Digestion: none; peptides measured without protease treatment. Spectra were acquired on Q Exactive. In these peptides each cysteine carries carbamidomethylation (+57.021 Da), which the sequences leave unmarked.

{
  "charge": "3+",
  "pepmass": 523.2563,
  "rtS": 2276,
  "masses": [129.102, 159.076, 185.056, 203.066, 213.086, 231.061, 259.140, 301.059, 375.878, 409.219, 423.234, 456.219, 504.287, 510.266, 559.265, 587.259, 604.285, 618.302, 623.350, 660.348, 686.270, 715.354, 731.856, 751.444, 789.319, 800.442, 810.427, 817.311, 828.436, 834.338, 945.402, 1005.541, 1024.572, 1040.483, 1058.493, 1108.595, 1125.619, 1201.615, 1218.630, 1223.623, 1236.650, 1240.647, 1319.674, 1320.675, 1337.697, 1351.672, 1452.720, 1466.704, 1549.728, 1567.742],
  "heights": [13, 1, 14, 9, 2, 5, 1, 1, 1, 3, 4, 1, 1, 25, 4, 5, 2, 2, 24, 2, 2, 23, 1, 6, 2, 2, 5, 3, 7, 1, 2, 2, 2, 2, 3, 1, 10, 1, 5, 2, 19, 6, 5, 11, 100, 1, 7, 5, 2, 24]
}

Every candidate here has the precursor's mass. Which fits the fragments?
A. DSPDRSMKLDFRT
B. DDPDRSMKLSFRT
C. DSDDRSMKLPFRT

DDPDRSMKLSFRT, option B. How many b and y ions does each candidate match? 4 for A, 13 for B and 3 for C.

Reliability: 0.99
Peaks accounted for: {"423.234": "y3+", "510.266": "y4+", "623.350": "y5+", "751.444": "y6+", "1125.619": "y9+", "1240.647": "y10+", "1337.697": "y11+", "1452.720": "y12+", "231.061": "b2+", "686.270": "b6+", "817.311": "b7+", "945.402": "b8+", "1058.493": "b9+", "259.140": "y2-NH3+", "1108.595": "y9-NH3+", "1223.623": "y10-NH3+", "1319.674": "y11-H2O+", "1320.675": "y11-NH3+", "660.348": "y11-H2O++", "1040.483": "b9-H2O+", "203.066": "a2+", "789.319": "a7+", "1567.742": "prec+", "213.086": "internal DP", "456.219": "internal PDRS", "587.259": "internal PDRSM", "715.354": "internal PDRSMK"}